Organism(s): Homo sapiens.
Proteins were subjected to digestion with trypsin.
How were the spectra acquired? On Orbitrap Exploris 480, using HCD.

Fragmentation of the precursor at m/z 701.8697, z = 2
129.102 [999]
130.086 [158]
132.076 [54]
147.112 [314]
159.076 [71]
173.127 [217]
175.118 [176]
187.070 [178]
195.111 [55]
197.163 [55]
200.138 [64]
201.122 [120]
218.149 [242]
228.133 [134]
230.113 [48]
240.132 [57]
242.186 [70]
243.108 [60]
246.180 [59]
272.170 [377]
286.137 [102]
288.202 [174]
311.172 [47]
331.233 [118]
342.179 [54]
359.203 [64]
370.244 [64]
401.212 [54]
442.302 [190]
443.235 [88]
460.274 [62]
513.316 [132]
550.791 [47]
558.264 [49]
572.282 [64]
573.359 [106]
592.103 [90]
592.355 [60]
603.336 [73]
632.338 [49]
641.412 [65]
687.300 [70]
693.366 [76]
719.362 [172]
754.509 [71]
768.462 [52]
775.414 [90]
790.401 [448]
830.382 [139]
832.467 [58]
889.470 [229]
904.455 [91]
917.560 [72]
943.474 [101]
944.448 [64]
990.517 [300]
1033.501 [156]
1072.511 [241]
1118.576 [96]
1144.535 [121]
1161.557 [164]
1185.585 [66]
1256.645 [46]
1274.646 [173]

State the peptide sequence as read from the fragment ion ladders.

Given a precursor m/z of 701.8697 and a charge of 2+, the neutral mass equals 1401.725 Da.

Starting from water plus a proton (19.018), the y series reads from the C-terminus:
y1 147.112: +128.094 = K
y2 218.149: +71.037 = A
y3 331.233: +113.084 = L/I
y4 460.274: +129.041 = E
y5 573.359: +113.085 = L/I
y7 775.414: +202.055 = tentatively D + S, order unknown
y8 904.455: +129.041 = E
y9 1033.501: +129.046 = E
y10 1161.557: +128.056 = Q
y11 1274.646: +113.089 = L/I
What remains between the final y ion and the whole peptide (MH+)? 128.09 = K

b ions, from the N-terminus, starting at a proton (1.007):
b2 242.186: +241.179 = tentatively K + L/I, order unknown
b3 370.244: +128.058 = Q
b? 830.382: +460.138 = an open gap
b? 943.474: +113.092 = L/I
b? 1072.511: +129.037 = E
b? 1185.585: +113.074 = L/I
Last b -> MH+ - H2O (whole peptide): 199.14 = tentatively A + K, order unknown

Putting the steps together: KLQEE[202.055 Da]LELAK. This is not a full sequence. Read L as L or I.

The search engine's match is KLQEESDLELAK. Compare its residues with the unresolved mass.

202.055 Da is SD, whose residues add up to 202.059.
The peptide's calculated mass is 1401.735 Da.

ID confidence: very high
Assigned peaks:
y1-H2O: 129.102
y1-NH3: 130.086
y1: 147.112
y2-H2O: 200.138
y2-NH3: 201.122
y2: 218.149
b2: 242.186
y3: 331.233
b3: 370.244
y4: 460.274
y10-H2O(2+): 572.282
y5: 573.359
parent-NH3(2+): 693.366
y7: 775.414
b7: 830.382
y8: 904.455
b8: 943.474
y9: 1033.501
b9: 1072.511
y10-NH3: 1144.535
y10: 1161.557
b10: 1185.585
b11: 1256.645
y11: 1274.646